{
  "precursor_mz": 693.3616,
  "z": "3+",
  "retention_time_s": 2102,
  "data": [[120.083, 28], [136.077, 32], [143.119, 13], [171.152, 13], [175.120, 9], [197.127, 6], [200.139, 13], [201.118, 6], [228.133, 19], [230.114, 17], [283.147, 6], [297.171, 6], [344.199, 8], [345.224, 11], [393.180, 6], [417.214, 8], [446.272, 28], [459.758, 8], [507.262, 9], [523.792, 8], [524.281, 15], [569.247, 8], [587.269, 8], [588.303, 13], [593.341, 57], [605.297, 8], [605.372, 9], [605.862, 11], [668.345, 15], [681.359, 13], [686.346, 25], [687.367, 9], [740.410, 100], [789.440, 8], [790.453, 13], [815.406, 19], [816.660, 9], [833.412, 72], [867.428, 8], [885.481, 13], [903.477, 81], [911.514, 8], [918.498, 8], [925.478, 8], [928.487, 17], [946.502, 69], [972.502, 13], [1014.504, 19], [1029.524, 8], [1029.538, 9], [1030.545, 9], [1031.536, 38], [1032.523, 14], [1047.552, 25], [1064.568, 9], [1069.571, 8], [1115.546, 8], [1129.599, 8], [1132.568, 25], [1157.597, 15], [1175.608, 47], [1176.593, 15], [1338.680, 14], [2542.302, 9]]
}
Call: EVSRDVFLTQYFFTGLR
Confidence: almost certain, 99%
PTMs: none
Elemental formula: C97H144N24O27
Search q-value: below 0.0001
Precursor neutral mass: 2077.063 Da
Peaks accounted for: immonium F = 120.083, immonium Y = 136.077, y1 = 175.120, internal TQ = 230.114, y5²⁺ = 297.171, y3 = 345.224, internal TQY = 393.180, b7²⁺ = 417.214, y4 = 446.272, y8-H2O²⁺ = 507.262, b9²⁺ = 524.281, b5 = 587.269, b10²⁺ = 588.303, y5 = 593.341, b6-H2O = 668.345, b6 = 686.346, p-H2O³⁺ = 687.367, y6 = 740.410, b7-H2O = 815.406, b7 = 833.412, b14²⁺ = 867.428, y7 = 903.477, y15²⁺ = 925.478, b8-H2O = 928.487, b8 = 946.502, y8-NH3 = 1014.504, b9-H2O = 1029.538, b9-H2O M+1 = 1030.545, y8 = 1031.536, b9 = 1047.552, y9-NH3 = 1115.546, y9 = 1132.568, b10-H2O = 1157.597, b10 = 1175.608, b11 = 1338.680

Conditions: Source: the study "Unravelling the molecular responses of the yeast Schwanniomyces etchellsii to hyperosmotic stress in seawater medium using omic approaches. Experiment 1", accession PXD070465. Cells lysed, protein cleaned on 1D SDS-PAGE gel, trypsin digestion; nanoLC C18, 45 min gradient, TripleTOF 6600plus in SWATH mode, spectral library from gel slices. Conditions of this sample: organism: Schwanniomyces etchellsii; strain: CECT 11406; material: yeast cells. Digestion was done with trypsin. Analysis was carried out on TripleTOF 6600+.